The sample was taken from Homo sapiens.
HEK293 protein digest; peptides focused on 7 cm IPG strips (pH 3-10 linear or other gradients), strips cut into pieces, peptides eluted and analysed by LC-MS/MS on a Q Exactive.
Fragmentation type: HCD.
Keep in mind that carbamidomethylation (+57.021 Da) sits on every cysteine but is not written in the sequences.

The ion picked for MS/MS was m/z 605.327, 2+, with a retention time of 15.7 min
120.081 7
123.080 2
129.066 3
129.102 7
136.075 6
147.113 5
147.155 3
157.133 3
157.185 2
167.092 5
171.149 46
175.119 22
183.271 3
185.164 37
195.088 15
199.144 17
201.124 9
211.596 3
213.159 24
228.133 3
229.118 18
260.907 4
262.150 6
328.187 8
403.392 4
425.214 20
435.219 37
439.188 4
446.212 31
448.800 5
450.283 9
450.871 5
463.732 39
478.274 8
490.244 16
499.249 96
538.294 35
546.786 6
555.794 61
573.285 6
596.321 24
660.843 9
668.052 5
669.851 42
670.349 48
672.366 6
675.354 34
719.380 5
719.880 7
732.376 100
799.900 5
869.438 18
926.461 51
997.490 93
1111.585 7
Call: VLAGHGHLYSR
How sure: near certain
Modifications: none
Bonds covered: 10 of 10
Protein: Fatty acid synthase (FASN, P49327)
Location: 1245-1255
Measured neutral mass: 1208.639 Da
Residues whose order the peaks leave open: none
Identified fragments:
120.081 7 ?
123.080 2 ?
129.066 3 int AG
129.102 7 ?
136.075 6 imm Y
147.113 5 ?
147.155 3 ?
157.133 3 ?
157.185 2 ?
167.092 5 int GH-CO
171.149 46 ?
175.119 22 y1
183.271 3 ?
185.164 37 a2
195.088 15 int GH
199.144 17 ?
201.124 9 ?
211.596 3 ?
213.159 24 b2
228.133 3 ?
229.118 18 ?
260.907 4 ?
262.150 6 y2
328.187 8 ?
403.392 4 ?
425.214 20 y3
435.219 37 y7^2
439.188 4 ?
446.212 31 ?
448.800 5 ?
450.283 9 a5
450.871 5 ?
463.732 39 y8^2
478.274 8 b5
490.244 16 y9-H2O^2
499.249 96 y9^2
538.294 35 y4
546.786 6 y10-H2O^2
555.794 61 y10^2
573.285 6 ?
596.321 24 prec-H2O^2
660.843 9 ?
668.052 5 ?
669.851 42 ?
670.349 48 ?
672.366 6 b7
675.354 34 y5
719.380 5 ?
719.880 7 ?
732.376 100 y6
799.900 5 ?
869.438 18 y7
926.461 51 y8
997.490 93 y9
1111.585 7 ?